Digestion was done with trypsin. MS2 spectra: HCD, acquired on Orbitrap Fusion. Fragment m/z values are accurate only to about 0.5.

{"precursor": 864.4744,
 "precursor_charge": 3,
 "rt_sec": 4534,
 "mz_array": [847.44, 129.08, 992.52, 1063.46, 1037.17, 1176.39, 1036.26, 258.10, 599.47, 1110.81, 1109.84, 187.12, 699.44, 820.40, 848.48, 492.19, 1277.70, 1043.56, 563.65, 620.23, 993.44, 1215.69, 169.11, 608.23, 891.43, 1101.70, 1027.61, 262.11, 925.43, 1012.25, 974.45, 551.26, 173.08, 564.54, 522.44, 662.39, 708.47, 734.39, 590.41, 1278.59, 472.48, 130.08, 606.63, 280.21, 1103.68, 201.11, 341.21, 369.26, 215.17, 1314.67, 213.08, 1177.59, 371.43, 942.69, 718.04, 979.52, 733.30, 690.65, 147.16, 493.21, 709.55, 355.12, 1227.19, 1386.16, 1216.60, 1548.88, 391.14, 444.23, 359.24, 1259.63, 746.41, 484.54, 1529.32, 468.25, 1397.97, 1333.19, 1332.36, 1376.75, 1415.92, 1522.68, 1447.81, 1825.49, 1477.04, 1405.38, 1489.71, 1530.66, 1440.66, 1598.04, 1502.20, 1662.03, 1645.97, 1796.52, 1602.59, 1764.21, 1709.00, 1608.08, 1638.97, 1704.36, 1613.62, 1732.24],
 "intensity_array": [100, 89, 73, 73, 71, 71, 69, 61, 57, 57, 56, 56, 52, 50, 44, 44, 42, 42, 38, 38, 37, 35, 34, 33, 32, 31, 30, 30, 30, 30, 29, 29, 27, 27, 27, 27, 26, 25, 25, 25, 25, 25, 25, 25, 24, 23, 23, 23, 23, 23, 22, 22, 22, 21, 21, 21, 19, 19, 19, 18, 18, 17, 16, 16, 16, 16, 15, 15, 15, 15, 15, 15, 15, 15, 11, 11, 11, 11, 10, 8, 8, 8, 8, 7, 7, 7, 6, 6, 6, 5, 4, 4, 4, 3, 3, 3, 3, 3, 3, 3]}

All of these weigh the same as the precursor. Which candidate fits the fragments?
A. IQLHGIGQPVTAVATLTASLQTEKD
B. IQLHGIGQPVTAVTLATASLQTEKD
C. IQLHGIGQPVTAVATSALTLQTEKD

Option B.

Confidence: very strong
Fragment ions:
847.44,b8
992.52,y9
1063.46,y10
599.47,b12-H2O^2+
699.44,b14-H2O^2+
820.40,y7
848.48,b8 iso1
492.19,y4
1277.70,y12
1043.56,b10
620.23,y5
993.44,y9 iso1
1215.69,b12
608.23,b12^2+
891.43,y8
262.11,y2
974.45,y9-H2O
522.44,b10^2+
662.39,b6
708.47,b14^2+
1278.59,y12 iso1
1314.67,b13
733.30,y6
493.21,y4 iso1
355.12,b3
1216.60,b12 iso1
1548.88,y15
391.14,y3
1259.63,y12-H2O
746.41,y22^3+
1376.75,y13
1447.81,y14